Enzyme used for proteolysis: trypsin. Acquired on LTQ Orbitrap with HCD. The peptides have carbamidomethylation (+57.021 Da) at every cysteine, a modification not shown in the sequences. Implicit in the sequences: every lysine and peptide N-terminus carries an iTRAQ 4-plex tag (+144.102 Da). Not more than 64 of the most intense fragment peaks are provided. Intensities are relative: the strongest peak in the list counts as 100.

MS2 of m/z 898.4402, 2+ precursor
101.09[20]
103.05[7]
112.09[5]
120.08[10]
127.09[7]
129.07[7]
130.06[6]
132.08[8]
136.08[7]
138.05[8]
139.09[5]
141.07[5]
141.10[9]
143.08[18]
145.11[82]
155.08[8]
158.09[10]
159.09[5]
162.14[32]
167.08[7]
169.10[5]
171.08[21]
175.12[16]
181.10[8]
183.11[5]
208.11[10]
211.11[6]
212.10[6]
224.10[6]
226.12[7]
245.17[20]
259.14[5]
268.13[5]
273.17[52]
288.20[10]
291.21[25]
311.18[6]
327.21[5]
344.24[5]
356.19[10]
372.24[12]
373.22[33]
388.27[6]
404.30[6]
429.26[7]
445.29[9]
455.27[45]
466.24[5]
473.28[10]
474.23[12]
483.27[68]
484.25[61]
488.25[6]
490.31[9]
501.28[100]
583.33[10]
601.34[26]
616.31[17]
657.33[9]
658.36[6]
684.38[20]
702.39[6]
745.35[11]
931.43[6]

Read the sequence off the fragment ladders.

Neutral precursor mass: 1794.866 Da, from m/z 898.4402 at charge 2+.

From a start of water plus a proton (19.018), the y ions read from the C-terminal end:
y1 175.12: +156.10 = R
y3 373.22: +198.10 = possibly P + T (order not shown)
y4 501.28: +128.06 = Q
y5 616.31: +115.03 = D
y6 745.35: +129.04 = E
y7 931.43: +186.08 = W
Taking the last y ion from MH+ leaves 864.44 = unidentified residues

From a start of one proton (1.007), the b ions read from the N-terminal end:
b1 273.17: +272.16 = Q with the terminal +144.10
b2 372.24: +99.07 = V
b3 473.28: +101.04 = T
b4 601.34: +128.06 = Q
b5 702.39: +101.05 = T

b 702.39 plus y 931.43 differs from the neutral mass plus two protons by 163.06 = Y

These singly charged ions give only part of the sequence: QVTQTYWEDQ[gap 198.10]R.

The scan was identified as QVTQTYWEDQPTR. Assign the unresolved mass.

PT accounts for the 198.10 gap (calc. 198.100).
Its calculated mass is 1794.866 Da, and the precursor gives 1794.866.

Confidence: confident, 99%
Labelled peaks:
112.09  immonium R-NH3
136.08  immonium Y
145.11  cleaved tag
158.09  y1-NH3+
159.09  immonium W
175.12  y1+
226.12  internal QP
245.17  a1+
259.14  y2-NH3+
273.17  b1+
344.24  a2+
356.19  y3-NH3+
372.24  b2+
373.22  y3+
445.29  a3+
455.27  b3-H2O+
473.28  b3+
483.27  y4-H2O+
484.25  y4-NH3+
501.28  y4+
583.33  b4-H2O+
601.34  b4+
616.31  y5+
684.38  b5-H2O+
702.39  b5+
745.35  y6+
931.43  y7+